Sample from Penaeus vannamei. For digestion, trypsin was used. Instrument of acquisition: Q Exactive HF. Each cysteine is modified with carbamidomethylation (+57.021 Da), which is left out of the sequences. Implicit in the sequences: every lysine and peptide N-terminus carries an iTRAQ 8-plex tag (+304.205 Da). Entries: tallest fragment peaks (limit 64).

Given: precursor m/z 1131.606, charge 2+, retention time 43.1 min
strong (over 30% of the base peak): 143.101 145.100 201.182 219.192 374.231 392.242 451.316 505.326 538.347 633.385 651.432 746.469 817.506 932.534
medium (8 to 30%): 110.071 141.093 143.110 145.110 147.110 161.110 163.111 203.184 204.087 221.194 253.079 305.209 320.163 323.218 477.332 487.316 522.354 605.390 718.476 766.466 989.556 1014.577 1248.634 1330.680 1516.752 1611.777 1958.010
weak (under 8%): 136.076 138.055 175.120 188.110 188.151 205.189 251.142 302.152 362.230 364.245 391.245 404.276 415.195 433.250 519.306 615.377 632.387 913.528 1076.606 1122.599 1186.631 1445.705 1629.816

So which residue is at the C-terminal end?
That is lysine (K).

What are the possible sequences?
SLQLADGSGDTFDLSK, 0.99

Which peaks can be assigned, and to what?
451.316 [y1] | 538.347 [y2] | 651.432 [y3] | 766.466 [y4] | 913.528 [y5] | 1014.577 [y6] | 1186.631 [y8] | 1330.680 [y10] | 1445.705 [y11] | 1516.752 [y12] | 1629.816 [y13] | 392.242 [b1] | 505.326 [b2] | 633.385 [b3] | 746.469 [b4] | 817.506 [b5] | 932.534 [b6] | 989.556 [b7] | 1248.634 [b10] | 1611.777 [b13] | 487.316 [b2-H2O] | 615.377 [b3-H2O] | 364.245 [a1] | 477.332 [a2] | 605.390 [a3] | 718.476 [a4] | 1122.599 [parent-H2O++]

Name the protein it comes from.
Chitin binding-like protein (C7M84_006660, A0A3R7MFB3), residues 92 to 107.

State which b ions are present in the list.
b1, b2, b3, b4, b5, b6, b7, b10 and b13.

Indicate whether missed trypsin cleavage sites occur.
There are none.

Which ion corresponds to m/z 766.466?
The ion y4 gives the peak at m/z 766.466; it corresponds to the last 4 residues (DLSK), charge 1+.